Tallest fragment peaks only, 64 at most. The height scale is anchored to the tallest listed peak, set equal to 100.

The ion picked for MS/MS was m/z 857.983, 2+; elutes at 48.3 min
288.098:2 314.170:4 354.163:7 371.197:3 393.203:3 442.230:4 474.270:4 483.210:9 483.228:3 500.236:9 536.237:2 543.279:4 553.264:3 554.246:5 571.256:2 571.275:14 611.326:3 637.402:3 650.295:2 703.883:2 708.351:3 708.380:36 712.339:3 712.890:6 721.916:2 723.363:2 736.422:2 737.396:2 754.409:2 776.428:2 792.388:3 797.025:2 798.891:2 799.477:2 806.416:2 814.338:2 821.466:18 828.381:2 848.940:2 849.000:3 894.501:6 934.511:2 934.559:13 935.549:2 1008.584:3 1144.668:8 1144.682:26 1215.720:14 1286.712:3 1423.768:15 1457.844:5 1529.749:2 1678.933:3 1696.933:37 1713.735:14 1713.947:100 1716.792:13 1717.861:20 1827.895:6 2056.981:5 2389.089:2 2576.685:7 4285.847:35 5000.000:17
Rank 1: QELEAPIIIPHAQQK
Probability: 0.99
Runners-up: n/a
Intensity explained: 36%
Labelled peaks:
| m/z | ion |
|---|---|
| 314.170 | int. LEA |
| 354.163 | b3-NH3 |
| 371.197 | b3 |
| 474.270 | y4 |
| 483.210 | b4-NH3 |
| 500.236 | b4 |
| 543.279 | a5 |
| 553.264 | b5-H2O |
| 554.246 | b5-NH3 |
| 571.275 | b5 |
| 611.326 | y5 |
| 708.380 | y6 |
| 821.466 | y7 |
| 894.501 | b8 |
| 934.559 | y8 |
| 1144.682 | y10 |
| 1215.720 | y11 |
| 1423.768 | b13-NH3 |
| 1457.844 | y13 |

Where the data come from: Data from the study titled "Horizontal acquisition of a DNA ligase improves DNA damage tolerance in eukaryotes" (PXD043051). This sample is of Adineta vaga origin. The proteins were cleaved with trypsin. MS/MS acquired on timsTOF Pro.